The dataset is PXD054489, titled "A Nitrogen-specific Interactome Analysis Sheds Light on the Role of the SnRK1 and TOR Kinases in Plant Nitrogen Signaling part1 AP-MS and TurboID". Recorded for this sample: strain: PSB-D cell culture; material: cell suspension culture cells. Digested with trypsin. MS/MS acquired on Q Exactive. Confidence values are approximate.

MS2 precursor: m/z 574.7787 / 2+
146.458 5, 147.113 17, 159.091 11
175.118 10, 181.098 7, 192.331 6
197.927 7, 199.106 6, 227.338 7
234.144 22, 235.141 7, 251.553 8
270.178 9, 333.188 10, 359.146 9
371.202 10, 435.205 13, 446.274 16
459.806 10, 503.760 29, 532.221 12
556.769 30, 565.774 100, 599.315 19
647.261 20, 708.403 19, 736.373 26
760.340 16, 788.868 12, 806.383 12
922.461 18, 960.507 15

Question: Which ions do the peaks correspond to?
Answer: y1+ 147.113, y2+ 234.144, y3+ 371.202, y5+ 599.315, y6+ 736.373, y7+ 922.461, b5-H2O+ 647.261, b6-H2O+ 760.340, a2+ 199.106, parent-H2O++ 565.774, imm W 159.091

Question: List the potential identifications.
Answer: EPWHDLHSK (0.99)

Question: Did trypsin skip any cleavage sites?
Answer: There are none.

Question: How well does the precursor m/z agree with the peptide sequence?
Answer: Error +1.6 ppm vs. calculated m/z 574.7778.